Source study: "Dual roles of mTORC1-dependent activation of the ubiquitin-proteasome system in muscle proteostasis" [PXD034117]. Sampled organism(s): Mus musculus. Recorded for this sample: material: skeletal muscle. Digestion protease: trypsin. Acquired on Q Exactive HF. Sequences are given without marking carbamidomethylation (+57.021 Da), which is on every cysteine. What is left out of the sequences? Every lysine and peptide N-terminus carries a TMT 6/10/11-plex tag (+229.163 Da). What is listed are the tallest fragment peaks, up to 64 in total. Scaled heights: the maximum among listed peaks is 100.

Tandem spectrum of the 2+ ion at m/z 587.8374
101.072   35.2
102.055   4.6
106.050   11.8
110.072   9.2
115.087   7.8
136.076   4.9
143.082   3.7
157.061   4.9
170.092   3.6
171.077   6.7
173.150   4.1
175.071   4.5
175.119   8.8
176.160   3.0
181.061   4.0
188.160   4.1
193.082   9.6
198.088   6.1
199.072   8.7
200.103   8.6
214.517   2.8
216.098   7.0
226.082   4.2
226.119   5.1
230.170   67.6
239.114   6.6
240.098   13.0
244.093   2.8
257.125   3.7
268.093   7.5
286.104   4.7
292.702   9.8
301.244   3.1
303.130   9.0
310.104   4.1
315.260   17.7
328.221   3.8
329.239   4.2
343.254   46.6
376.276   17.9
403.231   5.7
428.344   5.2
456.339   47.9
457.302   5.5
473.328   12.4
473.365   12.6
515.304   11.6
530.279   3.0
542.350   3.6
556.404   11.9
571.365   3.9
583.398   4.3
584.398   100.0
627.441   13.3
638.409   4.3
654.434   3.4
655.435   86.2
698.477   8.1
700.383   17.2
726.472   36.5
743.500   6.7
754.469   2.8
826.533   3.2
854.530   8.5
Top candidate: LLQAAQQSS (prob. 99%)
Cleavages seen: 8 of 8 | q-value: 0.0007 | Organism: Mus musculus
Peak assignments: 106.050 (y1), 193.082 (y2), 343.254 (b1), 456.339 (b2), 584.398 (b3), 655.435 (b4), 726.472 (b5), 854.530 (b6), 175.071 (y2-H2O), 303.130 (y3-H2O), 638.409 (b4-NH3), 315.260 (a1), 428.344 (a2), 556.404 (a3), 627.441 (a4), 698.477 (a5), 826.533 (a6), 115.087 (internal AA-CO), 143.082 (internal AA), 198.088 (internal QS-H2O), 200.103 (internal QA), 216.098 (internal QS), 257.125 (internal QQ), 101.072 (immonium Q), 230.170 (tag ion)